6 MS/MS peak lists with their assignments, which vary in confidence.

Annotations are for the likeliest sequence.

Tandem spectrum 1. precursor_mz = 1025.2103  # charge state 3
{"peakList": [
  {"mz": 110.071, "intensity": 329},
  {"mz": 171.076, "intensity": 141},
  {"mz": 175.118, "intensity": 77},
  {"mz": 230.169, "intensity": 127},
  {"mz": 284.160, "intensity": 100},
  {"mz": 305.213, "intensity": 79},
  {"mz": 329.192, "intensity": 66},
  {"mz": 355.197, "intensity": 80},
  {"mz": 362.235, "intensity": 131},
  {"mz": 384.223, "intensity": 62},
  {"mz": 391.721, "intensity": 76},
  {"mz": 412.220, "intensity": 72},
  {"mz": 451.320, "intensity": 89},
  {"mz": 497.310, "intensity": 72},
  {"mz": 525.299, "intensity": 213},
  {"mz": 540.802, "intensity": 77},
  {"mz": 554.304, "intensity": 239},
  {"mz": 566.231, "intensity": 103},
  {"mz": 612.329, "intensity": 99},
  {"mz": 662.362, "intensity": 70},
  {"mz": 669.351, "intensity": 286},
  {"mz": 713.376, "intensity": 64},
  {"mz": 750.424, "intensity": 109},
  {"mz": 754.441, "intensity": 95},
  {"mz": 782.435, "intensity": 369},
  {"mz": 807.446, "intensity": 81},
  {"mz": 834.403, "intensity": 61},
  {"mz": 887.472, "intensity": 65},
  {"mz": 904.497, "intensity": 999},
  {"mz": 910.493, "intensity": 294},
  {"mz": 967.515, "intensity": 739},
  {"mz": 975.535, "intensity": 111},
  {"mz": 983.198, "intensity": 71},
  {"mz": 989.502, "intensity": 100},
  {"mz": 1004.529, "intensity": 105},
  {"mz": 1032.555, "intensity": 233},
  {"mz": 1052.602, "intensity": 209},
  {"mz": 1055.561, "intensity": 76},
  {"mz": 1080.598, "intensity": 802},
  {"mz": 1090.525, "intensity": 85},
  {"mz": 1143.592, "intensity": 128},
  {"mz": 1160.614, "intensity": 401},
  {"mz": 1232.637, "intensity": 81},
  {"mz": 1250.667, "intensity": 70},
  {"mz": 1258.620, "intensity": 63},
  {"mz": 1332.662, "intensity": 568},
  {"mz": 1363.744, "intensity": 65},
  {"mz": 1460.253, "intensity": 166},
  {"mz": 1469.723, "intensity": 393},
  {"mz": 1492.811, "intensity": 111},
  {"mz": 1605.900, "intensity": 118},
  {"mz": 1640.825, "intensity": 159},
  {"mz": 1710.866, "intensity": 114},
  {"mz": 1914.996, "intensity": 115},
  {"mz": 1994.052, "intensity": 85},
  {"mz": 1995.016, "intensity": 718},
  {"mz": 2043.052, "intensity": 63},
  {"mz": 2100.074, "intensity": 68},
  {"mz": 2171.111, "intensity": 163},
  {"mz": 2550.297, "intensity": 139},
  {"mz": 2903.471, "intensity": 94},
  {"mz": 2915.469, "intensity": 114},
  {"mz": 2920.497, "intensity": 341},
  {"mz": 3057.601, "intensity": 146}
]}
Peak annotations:
Imm-H: 110.07
internal P(+15.99)G: 171.08
y1: 175.12
internal GLP(+15.99): 284.16
cleaved tag: 305.21
y3: 329.19
internal P(+15.99)GLA: 355.20
b1: 362.24
internal QGLP(+15.99): 412.22
b2: 525.30
y6: 554.30
b3: 612.33
b4: 669.35
y8: 750.42
a5: 754.44
b5: 782.44
y9: 807.45
y10-NH3: 887.47
y10: 904.50
b6: 910.49
b7: 967.52
y11: 975.54
y12: 1032.56
a8: 1052.60
b8: 1080.60
y13-NH3: 1143.59
y13: 1160.61
b10: 1250.67
y14-NH3: 1258.62
y15: 1332.66
b11: 1363.74
y16: 1469.72
y19: 1710.87
Likeliest peptide: (+304.21)-GYSGLQGLP(+15.99)GLAGLHGDQGAPGPVGPAGPR
Certainty: 0.75
Also possible: none of these (0.25)

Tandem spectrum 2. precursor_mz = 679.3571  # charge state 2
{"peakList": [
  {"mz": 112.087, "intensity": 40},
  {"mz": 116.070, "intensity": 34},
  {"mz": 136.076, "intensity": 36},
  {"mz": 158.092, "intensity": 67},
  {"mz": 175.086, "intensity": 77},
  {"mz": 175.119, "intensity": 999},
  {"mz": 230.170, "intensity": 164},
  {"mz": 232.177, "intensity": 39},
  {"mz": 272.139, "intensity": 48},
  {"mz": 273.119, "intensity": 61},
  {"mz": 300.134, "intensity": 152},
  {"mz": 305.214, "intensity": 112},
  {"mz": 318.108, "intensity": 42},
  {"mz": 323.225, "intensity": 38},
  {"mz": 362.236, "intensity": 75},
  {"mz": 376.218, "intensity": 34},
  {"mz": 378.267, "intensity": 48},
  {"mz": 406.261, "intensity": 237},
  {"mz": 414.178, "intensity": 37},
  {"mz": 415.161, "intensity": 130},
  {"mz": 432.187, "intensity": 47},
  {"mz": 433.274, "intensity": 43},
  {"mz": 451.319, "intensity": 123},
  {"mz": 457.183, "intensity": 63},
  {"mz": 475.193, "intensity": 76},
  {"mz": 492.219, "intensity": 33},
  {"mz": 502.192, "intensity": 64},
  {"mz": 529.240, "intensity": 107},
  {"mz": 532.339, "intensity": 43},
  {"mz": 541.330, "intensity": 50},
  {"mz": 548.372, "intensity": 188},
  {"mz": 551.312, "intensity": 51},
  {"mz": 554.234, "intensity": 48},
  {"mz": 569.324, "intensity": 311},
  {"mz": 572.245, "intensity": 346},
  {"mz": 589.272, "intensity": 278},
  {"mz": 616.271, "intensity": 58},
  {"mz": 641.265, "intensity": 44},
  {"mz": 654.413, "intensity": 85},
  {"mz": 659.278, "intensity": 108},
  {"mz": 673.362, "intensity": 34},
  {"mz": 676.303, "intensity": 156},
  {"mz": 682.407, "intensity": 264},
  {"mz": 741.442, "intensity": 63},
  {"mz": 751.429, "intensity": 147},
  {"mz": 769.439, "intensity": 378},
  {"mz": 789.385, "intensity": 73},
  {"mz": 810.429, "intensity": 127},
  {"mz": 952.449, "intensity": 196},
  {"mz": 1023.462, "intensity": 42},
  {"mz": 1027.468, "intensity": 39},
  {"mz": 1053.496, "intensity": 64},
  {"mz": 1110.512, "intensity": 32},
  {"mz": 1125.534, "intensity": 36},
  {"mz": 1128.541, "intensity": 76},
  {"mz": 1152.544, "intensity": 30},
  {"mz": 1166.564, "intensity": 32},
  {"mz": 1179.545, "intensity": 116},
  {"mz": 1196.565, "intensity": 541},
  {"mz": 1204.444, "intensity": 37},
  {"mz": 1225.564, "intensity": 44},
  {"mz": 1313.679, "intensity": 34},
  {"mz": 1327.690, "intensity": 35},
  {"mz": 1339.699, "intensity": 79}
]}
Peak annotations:
Imm-R-NH3: 112.09
Imm-Y: 136.08
y1-NH3: 158.09
y1: 175.12
internal PW(+15.99)-CO: 272.14
y2-NH3: 273.12
internal PW(+15.99): 300.13
cleaved tag: 305.21
internal W(+15.99)D: 318.11
a1: 378.27
b1: 406.26
internal PW(+15.99)D: 415.16
y3-NH3: 475.19
y3: 492.22
internal SPW(+15.99)D: 502.19
a2: 541.33
b2-H2O: 551.31
b2: 569.32
y4-NH3: 572.25
y4: 589.27
a3: 654.41
y5-NH3: 659.28
y5: 676.30
b3: 682.41
a4: 741.44
b4-H2O: 751.43
b4: 769.44
y6: 789.39
y7: 952.45
Likeliest peptide: (+304.21)-TYISPW(+15.99)DR
Certainty: 0.75
Also possible: none of these (0.25)

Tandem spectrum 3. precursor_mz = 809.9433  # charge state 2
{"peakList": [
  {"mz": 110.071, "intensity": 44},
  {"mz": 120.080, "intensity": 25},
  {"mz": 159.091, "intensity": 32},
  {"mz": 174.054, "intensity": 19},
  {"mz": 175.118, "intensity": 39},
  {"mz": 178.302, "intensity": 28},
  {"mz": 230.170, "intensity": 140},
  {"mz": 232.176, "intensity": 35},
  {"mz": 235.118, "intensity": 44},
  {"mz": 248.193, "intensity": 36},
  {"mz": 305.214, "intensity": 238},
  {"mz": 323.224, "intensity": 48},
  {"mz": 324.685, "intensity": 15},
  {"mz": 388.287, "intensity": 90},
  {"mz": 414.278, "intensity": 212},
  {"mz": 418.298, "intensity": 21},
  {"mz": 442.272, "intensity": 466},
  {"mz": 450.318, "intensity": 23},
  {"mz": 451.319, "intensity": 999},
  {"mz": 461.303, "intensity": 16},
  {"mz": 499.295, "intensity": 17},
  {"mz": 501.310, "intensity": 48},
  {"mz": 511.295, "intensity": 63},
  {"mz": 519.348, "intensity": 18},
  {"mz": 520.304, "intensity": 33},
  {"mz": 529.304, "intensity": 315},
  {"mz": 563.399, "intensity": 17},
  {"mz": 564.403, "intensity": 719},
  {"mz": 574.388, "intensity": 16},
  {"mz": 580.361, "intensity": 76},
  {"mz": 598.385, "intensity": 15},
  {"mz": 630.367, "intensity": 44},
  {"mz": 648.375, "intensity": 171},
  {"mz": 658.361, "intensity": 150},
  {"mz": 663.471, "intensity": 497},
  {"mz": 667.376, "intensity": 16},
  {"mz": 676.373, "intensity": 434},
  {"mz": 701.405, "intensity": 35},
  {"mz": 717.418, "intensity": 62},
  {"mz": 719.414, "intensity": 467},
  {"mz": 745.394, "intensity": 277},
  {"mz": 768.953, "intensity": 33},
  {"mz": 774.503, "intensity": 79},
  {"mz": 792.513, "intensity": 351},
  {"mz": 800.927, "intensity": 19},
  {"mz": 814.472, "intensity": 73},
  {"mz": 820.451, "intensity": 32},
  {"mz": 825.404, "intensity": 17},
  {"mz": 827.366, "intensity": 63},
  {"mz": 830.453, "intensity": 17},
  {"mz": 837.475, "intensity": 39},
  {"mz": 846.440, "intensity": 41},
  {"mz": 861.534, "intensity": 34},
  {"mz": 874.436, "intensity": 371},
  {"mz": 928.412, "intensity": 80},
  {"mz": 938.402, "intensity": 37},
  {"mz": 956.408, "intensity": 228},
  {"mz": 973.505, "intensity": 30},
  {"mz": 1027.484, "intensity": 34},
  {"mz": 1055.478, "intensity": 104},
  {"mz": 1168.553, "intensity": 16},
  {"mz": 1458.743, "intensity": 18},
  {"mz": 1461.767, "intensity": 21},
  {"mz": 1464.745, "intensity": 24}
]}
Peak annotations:
Imm-H: 110.07
Imm-F: 120.08
cleaved tag: 305.21
a1: 414.28
b1: 442.27
y1: 451.32
a2: 501.31
b2-H2O: 511.30
b2: 529.30
y2: 564.40
a3: 648.38
b3-H2O: 658.36
y3: 663.47
b3: 676.37
y4-H2O: 774.50
y4: 792.51
p-H2O++: 800.93
b4: 827.37
a5: 928.41
b5-H2O: 938.40
b5: 956.41
a6: 1027.48
b6: 1055.48
b7: 1168.55
Likeliest peptide: [+304.2071]-HSFC[+47.9847]EVLK[+304.2071]
Certainty: 0.40
Also possible: none of these (0.60)

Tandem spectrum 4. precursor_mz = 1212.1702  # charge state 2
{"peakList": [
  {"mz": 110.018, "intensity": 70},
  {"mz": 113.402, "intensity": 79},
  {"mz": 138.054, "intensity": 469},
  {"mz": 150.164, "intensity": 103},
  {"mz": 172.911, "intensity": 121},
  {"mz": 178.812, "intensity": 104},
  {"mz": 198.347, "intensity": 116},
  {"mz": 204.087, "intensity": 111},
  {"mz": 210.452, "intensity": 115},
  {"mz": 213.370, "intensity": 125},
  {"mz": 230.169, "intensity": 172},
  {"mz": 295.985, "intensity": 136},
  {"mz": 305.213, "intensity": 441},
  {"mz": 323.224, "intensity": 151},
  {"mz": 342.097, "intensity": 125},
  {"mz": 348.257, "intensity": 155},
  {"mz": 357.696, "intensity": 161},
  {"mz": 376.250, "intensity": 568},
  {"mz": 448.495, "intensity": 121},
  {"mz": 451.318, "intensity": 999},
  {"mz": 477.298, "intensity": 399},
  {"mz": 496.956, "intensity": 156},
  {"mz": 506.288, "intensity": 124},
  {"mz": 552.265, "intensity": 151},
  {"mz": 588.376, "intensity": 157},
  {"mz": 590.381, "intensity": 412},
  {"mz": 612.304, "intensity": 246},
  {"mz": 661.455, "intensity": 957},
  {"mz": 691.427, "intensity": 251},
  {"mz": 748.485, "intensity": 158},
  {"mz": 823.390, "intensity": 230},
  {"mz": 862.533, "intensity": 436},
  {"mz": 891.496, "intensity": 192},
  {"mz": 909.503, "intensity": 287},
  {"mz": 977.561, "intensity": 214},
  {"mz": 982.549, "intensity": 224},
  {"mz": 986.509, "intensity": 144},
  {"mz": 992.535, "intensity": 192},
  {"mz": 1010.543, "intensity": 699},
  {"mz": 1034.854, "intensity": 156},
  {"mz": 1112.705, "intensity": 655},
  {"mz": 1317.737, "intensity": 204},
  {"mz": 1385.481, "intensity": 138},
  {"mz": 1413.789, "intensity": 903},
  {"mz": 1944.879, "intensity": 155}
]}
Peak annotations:
cleaved tag: 305.21
a1: 348.26
b1: 376.25
y1: 451.32
b2: 477.30
internal PPLED: 552.27
b3: 590.38
y3: 661.46
b4: 691.43
y4: 748.49
y6: 862.53
b5-H2O: 891.50
b5: 909.50
y7: 977.56
a6: 982.55
b6-H2O: 992.54
b6: 1010.54
b9: 1317.74
y11: 1413.79
Likeliest peptide: (+304.21)-ATLTW(+31.99)TPPLEDGGSPIK(+304.21)
Certainty: 0.90
Calculated mass: 2422.3241 Da
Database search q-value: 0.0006
Species: Mus musculus

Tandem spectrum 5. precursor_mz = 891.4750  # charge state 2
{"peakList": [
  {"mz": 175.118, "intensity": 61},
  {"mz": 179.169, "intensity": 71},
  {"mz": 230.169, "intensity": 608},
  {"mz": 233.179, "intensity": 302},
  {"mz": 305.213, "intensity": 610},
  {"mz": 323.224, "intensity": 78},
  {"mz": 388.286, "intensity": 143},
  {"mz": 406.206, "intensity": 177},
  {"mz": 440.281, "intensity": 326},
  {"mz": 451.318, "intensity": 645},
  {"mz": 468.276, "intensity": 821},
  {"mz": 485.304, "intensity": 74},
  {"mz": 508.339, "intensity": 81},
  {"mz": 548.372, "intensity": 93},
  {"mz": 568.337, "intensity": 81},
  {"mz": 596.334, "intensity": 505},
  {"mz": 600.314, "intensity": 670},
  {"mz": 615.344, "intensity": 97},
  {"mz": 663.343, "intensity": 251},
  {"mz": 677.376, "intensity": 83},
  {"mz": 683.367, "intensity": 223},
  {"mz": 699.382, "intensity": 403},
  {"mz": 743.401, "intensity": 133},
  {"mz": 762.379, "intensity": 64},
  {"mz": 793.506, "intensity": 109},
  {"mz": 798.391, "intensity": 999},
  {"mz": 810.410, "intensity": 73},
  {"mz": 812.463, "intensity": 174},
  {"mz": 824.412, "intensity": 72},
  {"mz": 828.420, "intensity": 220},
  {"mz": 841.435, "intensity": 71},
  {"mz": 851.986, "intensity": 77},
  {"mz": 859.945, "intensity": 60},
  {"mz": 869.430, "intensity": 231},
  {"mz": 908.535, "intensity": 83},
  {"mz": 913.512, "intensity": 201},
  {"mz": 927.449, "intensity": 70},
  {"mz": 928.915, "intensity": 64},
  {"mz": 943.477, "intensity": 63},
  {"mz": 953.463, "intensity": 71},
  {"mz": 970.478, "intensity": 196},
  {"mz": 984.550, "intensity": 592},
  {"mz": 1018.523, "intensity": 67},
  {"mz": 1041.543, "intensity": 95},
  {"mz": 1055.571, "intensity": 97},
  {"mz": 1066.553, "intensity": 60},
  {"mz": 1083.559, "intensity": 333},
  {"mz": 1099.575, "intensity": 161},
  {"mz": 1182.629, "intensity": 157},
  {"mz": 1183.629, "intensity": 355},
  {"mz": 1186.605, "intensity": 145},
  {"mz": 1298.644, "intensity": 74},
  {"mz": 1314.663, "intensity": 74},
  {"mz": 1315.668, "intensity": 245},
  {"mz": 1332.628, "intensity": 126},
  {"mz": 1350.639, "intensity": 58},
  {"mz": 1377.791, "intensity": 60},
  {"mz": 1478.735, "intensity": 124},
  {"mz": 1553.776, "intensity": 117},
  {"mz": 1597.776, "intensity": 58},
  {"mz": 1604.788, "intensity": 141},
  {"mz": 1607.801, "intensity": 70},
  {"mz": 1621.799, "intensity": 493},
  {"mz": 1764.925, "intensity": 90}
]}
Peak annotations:
cleaved tag: 305.21
a1: 440.28
y1: 451.32
b1: 468.28
a2: 568.34
b2: 596.33
y2: 600.31
b3: 683.37
y3: 699.38
b4: 798.39
y4: 812.46
a5: 841.44
b5: 869.43
y5: 913.51
b6: 970.48
y6: 984.55
a7: 1055.57
b7: 1083.56
y7: 1099.58
b8: 1182.63
y8: 1186.61
y9: 1314.66
Likeliest peptide: [+304.2071]-YQSN[+0.9840]ATLVC[+45.9877]K[+304.2071]
Certainty: 0.90
Species: Mus musculus

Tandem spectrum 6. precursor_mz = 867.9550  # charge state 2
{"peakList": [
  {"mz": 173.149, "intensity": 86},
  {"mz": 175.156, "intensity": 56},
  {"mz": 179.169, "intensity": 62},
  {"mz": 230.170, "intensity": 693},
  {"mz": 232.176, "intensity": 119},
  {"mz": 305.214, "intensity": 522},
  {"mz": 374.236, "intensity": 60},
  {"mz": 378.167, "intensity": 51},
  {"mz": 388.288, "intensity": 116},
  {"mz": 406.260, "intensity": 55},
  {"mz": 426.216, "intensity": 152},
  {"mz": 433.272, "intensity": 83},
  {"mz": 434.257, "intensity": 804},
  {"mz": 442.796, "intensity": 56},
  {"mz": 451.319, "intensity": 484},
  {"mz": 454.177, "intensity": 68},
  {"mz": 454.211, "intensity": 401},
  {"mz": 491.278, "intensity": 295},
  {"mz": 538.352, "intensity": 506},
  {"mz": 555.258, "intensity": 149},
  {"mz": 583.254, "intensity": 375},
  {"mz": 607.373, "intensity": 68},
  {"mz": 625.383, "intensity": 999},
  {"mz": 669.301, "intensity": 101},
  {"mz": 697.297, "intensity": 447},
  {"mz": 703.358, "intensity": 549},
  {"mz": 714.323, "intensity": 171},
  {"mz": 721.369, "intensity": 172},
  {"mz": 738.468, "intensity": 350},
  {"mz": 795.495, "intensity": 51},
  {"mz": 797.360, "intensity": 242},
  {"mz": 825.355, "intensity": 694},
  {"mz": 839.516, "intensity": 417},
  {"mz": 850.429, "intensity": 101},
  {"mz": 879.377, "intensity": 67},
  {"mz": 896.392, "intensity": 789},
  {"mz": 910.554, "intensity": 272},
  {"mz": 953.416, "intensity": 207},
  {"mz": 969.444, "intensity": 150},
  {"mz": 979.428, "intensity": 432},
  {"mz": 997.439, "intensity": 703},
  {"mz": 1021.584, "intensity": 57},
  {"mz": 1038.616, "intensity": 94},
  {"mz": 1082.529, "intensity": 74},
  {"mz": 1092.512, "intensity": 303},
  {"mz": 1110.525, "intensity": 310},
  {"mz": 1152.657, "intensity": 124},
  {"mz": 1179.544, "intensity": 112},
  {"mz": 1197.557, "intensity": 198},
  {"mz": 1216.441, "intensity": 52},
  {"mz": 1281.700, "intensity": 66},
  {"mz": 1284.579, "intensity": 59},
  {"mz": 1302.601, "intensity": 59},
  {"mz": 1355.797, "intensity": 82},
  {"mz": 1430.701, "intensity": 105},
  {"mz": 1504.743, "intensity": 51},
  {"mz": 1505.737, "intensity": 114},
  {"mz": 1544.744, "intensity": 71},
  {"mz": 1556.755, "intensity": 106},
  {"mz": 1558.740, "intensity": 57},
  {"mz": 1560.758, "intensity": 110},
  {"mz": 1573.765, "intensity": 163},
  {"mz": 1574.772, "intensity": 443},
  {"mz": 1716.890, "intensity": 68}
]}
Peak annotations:
cleaved tag: 305.21
a1: 426.22
y1: 451.32
b1: 454.21
y2: 538.35
a2: 555.26
b2: 583.25
y3-H2O: 607.37
y3: 625.38
a3: 669.30
b3: 697.30
y4: 738.47
a4: 797.36
b4: 825.36
y5: 839.52
b5: 896.39
y6: 910.55
a6: 969.44
b6-H2O: 979.43
b6: 997.44
y7-NH3: 1021.58
y7: 1038.62
a7: 1082.53
b7-H2O: 1092.51
b7: 1110.53
y8: 1152.66
b8-H2O: 1179.54
b8: 1197.56
y9: 1281.70
b9: 1284.58
Likeliest peptide: [+304.2071]-C[+45.9877]ENQATISSK[+304.2071]
Certainty: 0.90
Species: Mus musculus

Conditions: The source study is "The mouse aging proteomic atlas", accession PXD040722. The sample was sourced from Mus musculus. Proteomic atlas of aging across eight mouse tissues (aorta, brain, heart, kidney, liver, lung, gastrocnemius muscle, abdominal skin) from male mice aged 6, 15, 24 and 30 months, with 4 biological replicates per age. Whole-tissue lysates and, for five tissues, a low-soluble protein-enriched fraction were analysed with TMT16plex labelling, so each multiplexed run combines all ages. The digest was prepared with trypsin. Spectra were acquired on Orbitrap Fusion Lumos.